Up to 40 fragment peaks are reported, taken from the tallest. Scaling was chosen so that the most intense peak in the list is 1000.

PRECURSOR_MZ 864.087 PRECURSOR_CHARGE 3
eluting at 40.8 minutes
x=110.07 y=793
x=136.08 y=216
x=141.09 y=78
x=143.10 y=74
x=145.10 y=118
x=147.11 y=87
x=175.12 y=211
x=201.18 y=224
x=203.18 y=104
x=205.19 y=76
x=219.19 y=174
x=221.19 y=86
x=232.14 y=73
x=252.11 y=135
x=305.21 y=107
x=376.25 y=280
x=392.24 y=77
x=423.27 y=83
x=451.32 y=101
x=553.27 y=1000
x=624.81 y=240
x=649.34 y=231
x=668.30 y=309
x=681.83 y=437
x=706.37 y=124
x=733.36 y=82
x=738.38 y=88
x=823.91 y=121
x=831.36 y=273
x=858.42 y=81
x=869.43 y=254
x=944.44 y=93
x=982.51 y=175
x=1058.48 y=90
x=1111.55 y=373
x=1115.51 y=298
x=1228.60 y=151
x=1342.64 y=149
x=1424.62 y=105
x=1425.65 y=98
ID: [+304.2054]-ATGDGYLEHNLGNIYN[+0.9840]SAYGR (secure, 99%)
Formula: C106[13C]7H168N31[15N]O38 | Calculated mass: 2589.2402 Da | Intensity explained: 79% | Backbone bonds with an ion: 16 of 20 | Protein match: Protein containing Polysaccharide lyase family 8, central (C7M84_023750, A0A423U2Y7) | Protein positions: 105-125 | Taxon: Penaeus vannamei | Precursor neutral mass: 2589.239 Da
Fragment assignments: Imm-H 110.07, Imm-Y 136.08, y1 175.12, y2 232.14, internal HN 252.11, b1 376.25, y5 553.27, b9++ 624.81, b4 649.34, y6 668.30, b10++ 681.83, b5 706.37, b11++ 738.38, b13++ 823.91, y7 831.36, precursor-NH3+++ 858.42, b6 869.43, y8 944.44, b7 982.51, y9 1058.48, b8 1111.55, y10 1115.51, y11 1228.60, y12 1342.64

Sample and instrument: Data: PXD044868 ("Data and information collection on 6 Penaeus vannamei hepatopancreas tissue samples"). Source species: Penaeus vannamei. Proteolysis was carried out with trypsin. Spectrometer: Q Exactive HF.